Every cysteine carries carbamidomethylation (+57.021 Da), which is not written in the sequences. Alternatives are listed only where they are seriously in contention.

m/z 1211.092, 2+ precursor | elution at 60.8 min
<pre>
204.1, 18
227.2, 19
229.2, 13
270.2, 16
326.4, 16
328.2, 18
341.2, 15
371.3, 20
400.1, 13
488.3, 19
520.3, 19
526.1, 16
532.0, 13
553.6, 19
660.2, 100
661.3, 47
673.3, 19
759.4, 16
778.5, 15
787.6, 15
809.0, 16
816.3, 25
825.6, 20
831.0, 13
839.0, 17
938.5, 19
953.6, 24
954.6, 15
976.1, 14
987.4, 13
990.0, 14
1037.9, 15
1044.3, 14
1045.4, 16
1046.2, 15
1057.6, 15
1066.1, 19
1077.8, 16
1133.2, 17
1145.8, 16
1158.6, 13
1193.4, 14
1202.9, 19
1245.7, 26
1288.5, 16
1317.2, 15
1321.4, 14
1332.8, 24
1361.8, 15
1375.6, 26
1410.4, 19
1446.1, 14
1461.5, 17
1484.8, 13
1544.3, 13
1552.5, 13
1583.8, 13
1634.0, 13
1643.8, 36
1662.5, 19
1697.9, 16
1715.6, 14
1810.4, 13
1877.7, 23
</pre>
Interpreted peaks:
ion	m/z
b3-H2O	328.2
b5-H2O	526.1
y6	660.2
y6 isotope	661.3
b6-H2O	673.3
y7	759.4
y8	816.3
b9	976.1
y19(2+)	990.0
y10	1045.4
y11	1158.6
y12	1245.7
y13	1332.8
y16	1643.8
y18	1877.7
Sequence: [Gln->pyro-Glu]-QFSPTM[Oxidation]SPTLSSITQGVPLDTSK 0.99
Modifications: cyclisation to pyroglutamate on the N-terminus and oxidation on M6 | Calculated monoisotopic mass: 2420.1781 Da | Bond coverage: 11 of 22 | Observed mass: 2420.169 Da

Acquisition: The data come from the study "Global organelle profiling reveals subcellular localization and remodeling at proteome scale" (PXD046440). Species in the dataset: Homo sapiens and Human coronavirus OC43. The study maps the subcellular location of human proteins by immuno-capture of organelles and subcellular structures from HEK293 cells carrying CRISPR-introduced endogenous tags, followed by mass spectrometry. It also profiles how protein localization changes after infection with coronavirus OC43. A centrifugation-based nuclear/organelle/cytosol fractionation complements the immunoprecipitations. The sample: strain: HEK293; material: cells. Digestion was done with trypsin. Mass spectrometer Orbitrap Fusion Lumos, fragmentation HCD. Fragment tolerance: 0.5 m/z.